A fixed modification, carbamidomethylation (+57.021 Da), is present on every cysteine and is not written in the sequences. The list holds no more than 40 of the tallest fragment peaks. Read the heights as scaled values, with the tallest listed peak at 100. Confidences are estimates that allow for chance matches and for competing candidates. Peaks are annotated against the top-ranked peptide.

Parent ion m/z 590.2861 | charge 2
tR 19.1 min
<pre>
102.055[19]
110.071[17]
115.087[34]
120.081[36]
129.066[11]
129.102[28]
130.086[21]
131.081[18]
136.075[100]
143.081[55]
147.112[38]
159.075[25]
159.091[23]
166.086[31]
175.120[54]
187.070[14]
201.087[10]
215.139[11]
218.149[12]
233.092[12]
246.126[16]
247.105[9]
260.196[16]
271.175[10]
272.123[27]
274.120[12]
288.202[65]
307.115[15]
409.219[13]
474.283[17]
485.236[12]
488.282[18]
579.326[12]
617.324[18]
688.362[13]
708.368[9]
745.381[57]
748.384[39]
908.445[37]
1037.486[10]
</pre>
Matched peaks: 147.112 is y1+ +K; 260.196 is y2+ +L; 748.384 is y7+; 159.075 is b2+ +SA; 129.102 is y1-H2O+; 130.086 is y1-NH3+; 131.081 is a2+; 159.091 is W immonium
Sequence: SASWGSTDQLK
Estimated probability: 90%
PTMs: none
Calculated monoisotopic mass: 1178.5568 Da
Precursor mass error: +0.7 ppm
Share of listed intensity explained: 21%
Cleavages seen: 4 of 10
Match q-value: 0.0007
Protein match: Protein FAM117B (FAM117B, Q6P1L5)
Protein positions: 271-281
Observed mass: 1178.558 Da
Order taken from the database: S1-A2, S3-W4, G5-Q9

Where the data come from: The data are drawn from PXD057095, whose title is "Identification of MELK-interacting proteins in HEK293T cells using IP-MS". The origin of the sample is Homo sapiens. Experimental condition: strain: HEK293T; material: cell lysate; extract: anti-FLAG immunoprecipitate, 3×FLAG peptide eluate; time: 48 h after transfection. enzyme=trypsin. MS instrument: Q Exactive HF | fragmentation: HCD.